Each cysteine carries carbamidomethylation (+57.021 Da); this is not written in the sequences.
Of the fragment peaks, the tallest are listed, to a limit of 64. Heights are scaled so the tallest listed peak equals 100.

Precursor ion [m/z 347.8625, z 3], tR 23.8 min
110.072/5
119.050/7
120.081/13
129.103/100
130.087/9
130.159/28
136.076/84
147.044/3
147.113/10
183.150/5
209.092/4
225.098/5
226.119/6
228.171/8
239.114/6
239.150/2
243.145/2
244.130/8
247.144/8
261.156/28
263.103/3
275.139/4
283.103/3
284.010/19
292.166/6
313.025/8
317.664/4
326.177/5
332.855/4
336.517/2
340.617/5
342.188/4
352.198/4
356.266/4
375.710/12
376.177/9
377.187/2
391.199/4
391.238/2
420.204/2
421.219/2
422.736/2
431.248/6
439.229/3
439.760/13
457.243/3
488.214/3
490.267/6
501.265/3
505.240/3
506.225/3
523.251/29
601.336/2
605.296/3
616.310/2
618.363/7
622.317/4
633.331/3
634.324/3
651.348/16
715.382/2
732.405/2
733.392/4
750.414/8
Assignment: YKVKFDNK 0.99
Modified residues: none; Molecular formula: C49H76N12O13; Calculated monoisotopic mass: 1040.5655 Da; Error: +0.2 ppm; Share of listed intensity explained: 71%; Backbone bonds with an ion: 6 of 7; Source protein: Histone-lysine N-methyltransferase SETDB1 (SETDB1, Q15047); Position in protein: 230-237; Protein's organism: Homo sapiens; Measured neutral mass: 1040.566 Da; Residues the ladder does not order: F5-D6
Assignments:
120.08: imm F
129.10: y1-H2O
130.09: y1-NH3
136.08: imm Y
147.11: y1
228.17: internal KV
243.15: y2-H2O
244.13: y2-NH3
261.16: y2
263.10: internal FD
275.14: b2-NH3
292.17: b2
317.66: y5-NH3^2
326.18: y5^2
342.19: p-NH3^3
356.27: internal KVK
375.71: y6^2
391.20: internal KFD
391.24: b3
431.25: y7-NH3^2
439.23: b7-H2O^2
439.76: y7^2
490.27: internal VKFD
505.24: y4-H2O
506.23: y4-NH3
523.25: y4
633.33: y5-H2O
634.32: y5-NH3
651.35: y5
732.41: y6-H2O
733.39: y6-NH3
750.41: y6

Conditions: Sampled organism(s): Homo sapiens. Digestion protease: trypsin. The fragmentation method was HCD.